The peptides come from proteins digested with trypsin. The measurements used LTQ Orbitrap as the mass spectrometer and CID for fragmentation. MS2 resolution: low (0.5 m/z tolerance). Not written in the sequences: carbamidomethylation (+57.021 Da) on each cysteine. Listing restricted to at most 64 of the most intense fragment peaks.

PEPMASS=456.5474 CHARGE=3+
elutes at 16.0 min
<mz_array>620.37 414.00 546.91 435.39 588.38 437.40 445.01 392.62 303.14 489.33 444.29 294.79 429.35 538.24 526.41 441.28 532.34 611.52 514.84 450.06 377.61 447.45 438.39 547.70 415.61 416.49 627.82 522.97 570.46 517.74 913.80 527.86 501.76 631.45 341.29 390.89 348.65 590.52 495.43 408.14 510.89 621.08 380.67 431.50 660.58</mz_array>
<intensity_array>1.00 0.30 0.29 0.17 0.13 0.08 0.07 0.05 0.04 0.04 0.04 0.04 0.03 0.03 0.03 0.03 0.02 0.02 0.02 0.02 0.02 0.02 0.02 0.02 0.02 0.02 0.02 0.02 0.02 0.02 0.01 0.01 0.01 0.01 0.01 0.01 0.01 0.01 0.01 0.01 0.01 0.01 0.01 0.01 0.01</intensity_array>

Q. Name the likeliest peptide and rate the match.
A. GAM[Oxidation]DM[Oxidation]LEVADRK [secure]

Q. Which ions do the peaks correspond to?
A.
- 294.79: y5(2+)
- 303.14: y2
- 414.00: y10(3+)
- 538.24: b5
- 546.91: y9(2+)
- 588.38: y5
- 620.37: y10(2+)

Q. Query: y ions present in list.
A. y2, y5, y9 and y10.

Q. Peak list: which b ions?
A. b5.

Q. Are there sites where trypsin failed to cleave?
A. Yes; the enzyme missed 1, after R11.